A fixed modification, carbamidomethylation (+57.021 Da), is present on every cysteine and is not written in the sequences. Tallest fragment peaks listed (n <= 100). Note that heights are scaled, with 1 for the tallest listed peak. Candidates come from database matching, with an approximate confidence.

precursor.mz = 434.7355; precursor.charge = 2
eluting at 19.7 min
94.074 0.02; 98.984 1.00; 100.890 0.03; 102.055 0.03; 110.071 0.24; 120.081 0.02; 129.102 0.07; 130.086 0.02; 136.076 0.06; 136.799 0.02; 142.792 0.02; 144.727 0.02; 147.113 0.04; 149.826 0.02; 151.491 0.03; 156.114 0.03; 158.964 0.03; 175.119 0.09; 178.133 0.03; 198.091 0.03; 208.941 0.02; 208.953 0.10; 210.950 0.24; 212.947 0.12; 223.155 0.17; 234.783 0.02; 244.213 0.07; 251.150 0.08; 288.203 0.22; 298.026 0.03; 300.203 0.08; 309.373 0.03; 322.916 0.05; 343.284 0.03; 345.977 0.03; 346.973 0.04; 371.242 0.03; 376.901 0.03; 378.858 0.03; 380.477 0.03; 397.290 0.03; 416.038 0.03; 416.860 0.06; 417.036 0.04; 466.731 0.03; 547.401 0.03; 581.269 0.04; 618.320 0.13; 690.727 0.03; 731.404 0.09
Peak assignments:
mz,ion
110.071,Imm-H
175.119,y(1)
223.155,a(2)
251.150,b(2)
288.203,y(2)
581.269,b(5)
618.320,y(5)
731.404,y(6)
First choice: HIQSDIR - 95%
Mods: none
Chemical formula: C36H61N13O12
Monoisotopic mass: 867.4563 Da
Matched intensity: 28%
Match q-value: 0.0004
Organism: Entamoeba histolytica
Observed mass: 867.456 Da
Order not shown by the fragments: Q3-D5

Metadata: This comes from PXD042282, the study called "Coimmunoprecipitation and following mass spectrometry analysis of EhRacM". Organism(s): Entamoeba histolytica HM-1:IMSS. The sample: strain: HM-1:IMSS; material: trophozoites; genotype: HA-EhRacM overexpression; treatment: DSP crosslinking; medium: BIS medium; extract: anti-HA co-immunoprecipitation eluate. Cleavage enzyme: trypsin. Run on Orbitrap Fusion Lumos.